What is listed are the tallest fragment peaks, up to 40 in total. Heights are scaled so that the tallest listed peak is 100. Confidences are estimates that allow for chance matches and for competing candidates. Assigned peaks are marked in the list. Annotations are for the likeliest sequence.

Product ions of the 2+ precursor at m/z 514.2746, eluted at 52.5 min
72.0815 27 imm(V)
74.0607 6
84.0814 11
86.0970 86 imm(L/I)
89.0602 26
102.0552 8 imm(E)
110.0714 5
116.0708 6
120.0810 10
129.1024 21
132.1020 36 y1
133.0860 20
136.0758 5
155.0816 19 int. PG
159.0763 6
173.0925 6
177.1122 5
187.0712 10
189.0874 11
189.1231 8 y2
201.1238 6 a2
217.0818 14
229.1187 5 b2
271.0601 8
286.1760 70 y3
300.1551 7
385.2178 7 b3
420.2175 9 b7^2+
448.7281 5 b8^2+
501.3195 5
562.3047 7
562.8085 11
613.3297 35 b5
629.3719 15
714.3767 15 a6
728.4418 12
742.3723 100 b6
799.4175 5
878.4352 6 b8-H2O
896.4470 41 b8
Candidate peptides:
1) VERIDEPGL | 0.98
PTMs: none
Calculated monoisotopic mass: 1026.5346 Da
Bonds covered: 6 of 8
Species: Homo sapiens

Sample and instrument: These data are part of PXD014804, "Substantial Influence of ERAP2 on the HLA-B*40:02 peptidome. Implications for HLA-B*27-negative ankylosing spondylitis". This one is from Homo sapiens. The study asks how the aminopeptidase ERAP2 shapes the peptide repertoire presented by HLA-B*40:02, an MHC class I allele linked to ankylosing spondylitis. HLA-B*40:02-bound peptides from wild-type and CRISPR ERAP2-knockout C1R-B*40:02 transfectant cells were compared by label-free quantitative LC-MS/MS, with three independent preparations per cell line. These are peptides measured without any protease digest. Instrument and fragmentation method: Q Exactive, HCD.